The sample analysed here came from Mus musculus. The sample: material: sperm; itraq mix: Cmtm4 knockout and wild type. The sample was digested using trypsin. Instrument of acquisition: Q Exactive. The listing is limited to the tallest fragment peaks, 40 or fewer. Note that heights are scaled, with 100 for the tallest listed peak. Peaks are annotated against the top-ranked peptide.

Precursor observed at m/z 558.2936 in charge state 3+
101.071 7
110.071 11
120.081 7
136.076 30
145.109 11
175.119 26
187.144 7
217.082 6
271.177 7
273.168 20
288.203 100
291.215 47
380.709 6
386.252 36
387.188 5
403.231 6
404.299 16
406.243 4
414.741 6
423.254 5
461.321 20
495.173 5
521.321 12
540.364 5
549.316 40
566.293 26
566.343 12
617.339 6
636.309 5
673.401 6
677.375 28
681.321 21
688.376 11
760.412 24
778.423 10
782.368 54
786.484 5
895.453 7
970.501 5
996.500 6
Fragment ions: 101.07 immonium Q, 136.08 immonium Y, 145.11 whole tag, 175.12 y1, 217.08 int TD, 271.18 y2-NH3, 273.17 b1, 288.20 y2, 386.25 b2, 403.23 y3, 495.17 int TDYD, 521.32 a3, 549.32 b3, 566.29 y4, 677.38 b4, 681.32 y5, 760.41 b5-H2O, 778.42 b5, 782.37 y6, 895.45 y7, 996.50 y8
Candidate sequences:
* [+144.1021]-QLYQTLTDYDIR [0.99]
Matched intensity: 72% | Backbone bonds with an ion: 11 of 11 | Protein match: Casein kinase II subunit alpha (Csnk2a1, Q60737) | Observed mass: 1671.859 Da